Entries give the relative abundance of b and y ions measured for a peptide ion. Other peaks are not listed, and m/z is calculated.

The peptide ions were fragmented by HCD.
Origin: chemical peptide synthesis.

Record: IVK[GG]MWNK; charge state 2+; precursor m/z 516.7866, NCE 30
(147.113 21) <y1>
(213.160 22) <b2>
(261.156 22) <y2>
(410.710 8) <y5++>
(447.235 19) <y3>
(455.298 9) <b3>
(460.245 17) <y6++>
(578.276 33) <y4>
(772.417 7) <b5>
(820.413 100) <y5>
(919.482 39) <y6>

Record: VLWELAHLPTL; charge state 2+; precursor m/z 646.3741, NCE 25
(132.102 11) <y1>
(213.160 58) <b2>
(233.150 8) <y2>
(330.202 52) <y3>
(399.239 14) <b3>
(425.235 2) <b7++>
(443.286 12) <y4>
(481.777 5) <b8++>
(528.282 17) <b4>
(530.303 4) <b9++>
(540.298 80) <y9++>
(580.345 14) <y5>
(580.827 12) <b10++>
(596.840 10) <y10++>
(641.366 7) <b5>
(651.382 25) <y6>
(712.403 6) <b6>
(764.466 33) <y7>
(849.462 19) <b7>
(893.509 42) <y8>
(962.546 55) <b8>
(1059.599 2) <b9>
(1079.588 100) <y9>
(1160.646 13) <b10>
(1192.672 7) <y10>

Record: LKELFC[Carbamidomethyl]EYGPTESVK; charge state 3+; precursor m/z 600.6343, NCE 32
(147.113 9) <y1>
(242.186 8) <b2>
(246.181 3) <y2>
(330.682 30) <y6++>
(333.213 12) <y3>
(359.193 6) <y7++>
(371.229 8) <b3>
(440.724 4) <y8++>
(460.731 2) <b7++>
(462.256 9) <y4>
(484.313 6) <b4>
(563.304 17) <y5>
(585.261 3) <y10++>
(631.381 9) <b5>
(660.356 55) <y6>
(717.378 100) <y7>
(791.412 9) <b6>
(843.906 5) <y14++>
(880.441 44) <y8>
(920.455 24) <b7>
(1009.484 12) <y9>
(1083.518 2) <b8>
(1140.539 2) <b9>
(1169.514 3) <y10>
(1316.583 1) <y11>

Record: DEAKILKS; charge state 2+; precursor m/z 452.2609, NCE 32
(106.050 22) <y1>
(234.145 55) <y2>
(245.077 100) <b2>
(294.708 5) <y5++>
(316.114 20) <b3>
(330.226 18) <y6++>
(347.229 35) <y3>
(394.747 7) <y7++>
(399.740 8) <b7++>
(444.209 22) <b4>
(460.313 26) <y4>
(557.293 74) <b5>
(588.408 23) <y5>
(659.445 47) <y6>
(670.377 47) <b6>
(798.472 3) <b7>

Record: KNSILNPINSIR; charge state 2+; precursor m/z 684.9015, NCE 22
(175.119 21) <y1>
(243.145 17) <b2>
(288.203 3) <y2>
(330.177 7) <b3>
(375.235 8) <y3>
(443.261 19) <b4>
(489.278 12) <y4>
(556.345 32) <b5>
(602.362 4) <y5>
(620.854 28) <y11++>
(670.388 46) <b6>
(699.415 100) <y6>
(767.441 2) <b7>
(813.458 66) <y7>
(880.525 7) <b8>
(926.542 58) <y8>
(994.568 2) <b9>
(1039.626 11) <y9>
(1126.658 32) <y10>
(1194.684 6) <b11>
(1240.701 51) <y11>

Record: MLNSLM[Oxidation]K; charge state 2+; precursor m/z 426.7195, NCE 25
(147.113 4) <y1>
(245.132 26) <b2>
(294.148 9) <y2>
(359.175 3) <b3>
(361.199 4) <y6++>
(407.232 4) <y3>
(494.264 16) <y4>
(608.307 100) <y5>
(721.391 48) <y6>

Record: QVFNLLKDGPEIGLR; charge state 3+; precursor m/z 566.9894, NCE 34
(175.119 14) <y1>
(228.134 23) <b2>
(288.203 2) <y2>
(342.706 14) <y6++>
(345.224 32) <y3>
(375.203 30) <b3>
(458.309 38) <y4>
(492.777 44) <y9++>
(549.319 25) <y10++>
(587.351 19) <y5>
(605.861 15) <y11++>
(662.883 19) <y12++>
(684.404 28) <y6>
(736.417 38) <y13++>
(741.425 96) <y7>
(785.951 5) <y14++>
(856.452 100) <y8>
(984.547 47) <y9>
(1097.631 14) <y10>
(1210.715 2) <y11>

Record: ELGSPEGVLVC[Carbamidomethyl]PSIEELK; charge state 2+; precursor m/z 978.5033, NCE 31
(147.113 16) <y1>
(243.134 18) <b2>
(260.197 18) <y2>
(300.155 12) <b3>
(387.187 8) <b4>
(389.239 15) <y3>
(518.282 29) <y4>
(537.779 3) <y9++>
(631.366 10) <y5>
(718.398 5) <y6>
(769.373 12) <b8>
(785.413 31) <y14++>
(815.451 100) <y7>
(882.457 8) <b9>
(975.482 99) <y8>
(981.525 4) <b10>
(1074.550 53) <y9>
(1187.634 73) <y10>
(1286.702 9) <y11>
(1343.724 29) <y12>
(1472.766 9) <y13>
(1569.819 35) <y14>

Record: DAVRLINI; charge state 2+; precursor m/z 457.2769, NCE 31
(132.102 39) <y1>
(187.071 31) <b2>
(221.624 3) <b4++>
(246.145 29) <y2>
(278.166 4) <b5++>
(286.140 3) <b3>
(442.241 44) <b4>
(555.325 73) <b5>
(628.414 27) <y5>
(668.409 90) <b6>
(727.482 39) <y6>
(782.452 100) <b7>

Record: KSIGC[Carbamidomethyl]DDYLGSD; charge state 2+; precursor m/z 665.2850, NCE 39
(134.045 81) <y1>
(216.134 9) <b2>
(221.077 100) <y2>
(278.098 20) <y3>
(329.218 11) <b3>
(386.240 7) <b4>
(391.182 6) <y4>
(546.270 13) <b5>
(661.297 16) <b6>
(776.324 82) <b7>
(939.388 50) <b8>
(1052.472 3) <b9>
(1109.493 3) <b10>

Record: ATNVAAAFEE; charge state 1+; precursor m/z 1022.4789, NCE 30
(148.060 3) <y1>
(173.092 8) <b2>
(287.135 74) <b3>
(386.203 100) <b4>
(424.171 23) <y3>
(457.241 78) <b5>
(495.209 4) <y4>
(528.278 91) <b6>
(566.246 7) <y5>
(599.315 84) <b7>
(746.383 24) <b8>
(875.426 7) <b9>

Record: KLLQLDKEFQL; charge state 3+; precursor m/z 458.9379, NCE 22
(132.102 66) <y1>
(242.168 10) <b4++>
(260.160 6) <y2>
(355.270 18) <b3>
(483.329 55) <b4>
(484.792 14) <b8++>
(558.327 100) <b9++>
(596.413 21) <b5>
(622.356 64) <b10++>
(664.366 5) <y5>
(711.440 13) <b6>
(779.393 10) <y6>
(892.477 7) <y7>